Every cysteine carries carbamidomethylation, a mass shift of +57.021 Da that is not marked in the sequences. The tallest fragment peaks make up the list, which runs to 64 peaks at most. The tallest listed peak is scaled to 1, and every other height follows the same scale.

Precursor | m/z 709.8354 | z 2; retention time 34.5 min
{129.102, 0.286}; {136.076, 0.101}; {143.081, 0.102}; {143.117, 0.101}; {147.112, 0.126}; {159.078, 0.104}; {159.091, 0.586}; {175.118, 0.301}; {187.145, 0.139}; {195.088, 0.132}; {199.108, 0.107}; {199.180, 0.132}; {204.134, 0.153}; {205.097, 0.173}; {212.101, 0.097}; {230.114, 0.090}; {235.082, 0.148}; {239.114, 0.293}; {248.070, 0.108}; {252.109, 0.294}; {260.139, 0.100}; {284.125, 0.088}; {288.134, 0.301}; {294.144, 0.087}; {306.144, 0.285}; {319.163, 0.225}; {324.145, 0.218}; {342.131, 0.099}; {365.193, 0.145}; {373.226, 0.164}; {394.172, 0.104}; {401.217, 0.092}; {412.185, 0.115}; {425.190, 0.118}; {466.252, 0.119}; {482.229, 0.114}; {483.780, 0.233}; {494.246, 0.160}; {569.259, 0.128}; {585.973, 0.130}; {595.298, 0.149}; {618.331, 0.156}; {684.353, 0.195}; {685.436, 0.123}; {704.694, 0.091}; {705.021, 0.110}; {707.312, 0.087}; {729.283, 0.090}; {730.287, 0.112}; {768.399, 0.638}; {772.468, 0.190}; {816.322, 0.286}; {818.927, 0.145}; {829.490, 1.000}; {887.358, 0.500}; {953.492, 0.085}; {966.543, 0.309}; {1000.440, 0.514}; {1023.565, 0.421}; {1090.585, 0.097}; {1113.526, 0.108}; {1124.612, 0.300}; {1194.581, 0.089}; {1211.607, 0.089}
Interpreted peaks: 129.102 -> y1-18 | 136.076 -> Imm-Y | 147.112 -> y1 | 204.134 -> y2 | 205.097 -> b2 | 288.134 -> b3-18 | 306.144 -> b3 | 319.163 -> y3 | 401.217 -> b4-18 | 482.229 -> y4 | 569.259 -> y5 | 729.283 -> y6 | 816.322 -> y7 | 887.358 -> y8 | 1000.440 -> y9 | 1113.526 -> y10
Top hit: FGTILASCSYDGK
Confidence: 99%
Modified residues: only the fixed ones
Elemental formula: C62H95N15O21S
Theoretical neutral mass: 1417.6548 Da
Share of listed intensity explained: 28%
Cleavages seen: 11 of 12
Protein: Protein transport protein SEC13 (SEC13, Q04491)
Observed mass: 1417.656 Da

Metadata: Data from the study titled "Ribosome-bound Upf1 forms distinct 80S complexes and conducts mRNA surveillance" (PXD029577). The analysed material came from Saccharomyces cerevisiae. Protease: trypsin.